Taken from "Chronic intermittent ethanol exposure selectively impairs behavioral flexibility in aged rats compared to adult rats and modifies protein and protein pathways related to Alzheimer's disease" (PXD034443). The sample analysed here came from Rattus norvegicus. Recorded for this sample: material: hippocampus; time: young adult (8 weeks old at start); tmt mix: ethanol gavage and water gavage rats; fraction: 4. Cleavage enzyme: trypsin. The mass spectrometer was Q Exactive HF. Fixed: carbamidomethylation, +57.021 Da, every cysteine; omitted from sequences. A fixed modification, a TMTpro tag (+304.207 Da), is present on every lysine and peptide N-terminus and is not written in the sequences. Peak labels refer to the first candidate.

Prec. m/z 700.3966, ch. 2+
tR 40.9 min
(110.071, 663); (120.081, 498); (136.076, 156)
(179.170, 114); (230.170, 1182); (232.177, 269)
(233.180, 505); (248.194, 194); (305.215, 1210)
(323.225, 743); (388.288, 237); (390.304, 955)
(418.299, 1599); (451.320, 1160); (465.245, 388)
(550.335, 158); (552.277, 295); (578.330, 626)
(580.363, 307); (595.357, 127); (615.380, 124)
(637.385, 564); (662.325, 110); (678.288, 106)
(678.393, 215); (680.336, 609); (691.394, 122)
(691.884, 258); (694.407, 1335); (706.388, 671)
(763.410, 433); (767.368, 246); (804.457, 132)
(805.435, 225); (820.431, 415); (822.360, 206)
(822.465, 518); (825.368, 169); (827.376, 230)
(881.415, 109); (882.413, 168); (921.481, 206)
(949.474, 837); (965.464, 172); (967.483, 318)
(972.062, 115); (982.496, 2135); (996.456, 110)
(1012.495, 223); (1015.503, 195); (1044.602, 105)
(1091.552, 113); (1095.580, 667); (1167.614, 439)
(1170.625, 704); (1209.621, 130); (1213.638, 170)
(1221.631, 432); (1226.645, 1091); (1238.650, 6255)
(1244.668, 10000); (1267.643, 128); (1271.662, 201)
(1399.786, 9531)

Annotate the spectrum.
y1 +K 451.320; y2 +E 580.363; y3 +G 637.385; y4 +G 694.407; y5 +Q 822.465; y6 +C 982.496; b1 +I 418.299; b2 +C 578.330; b3 +Q 706.388; b4 +G 763.410; b5 +G 820.431; b6 +E 949.474; y5-H2O 804.457; y5-NH3 805.435; y6-NH3 965.464; a1 390.304; a2 550.335; a3 678.393; a6 921.481; parent-H2O²⁺ 691.394; parent-NH3²⁺ 691.884; parent 1399.786; intact tag 305.215

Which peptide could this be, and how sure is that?
- ICQGGEK, very high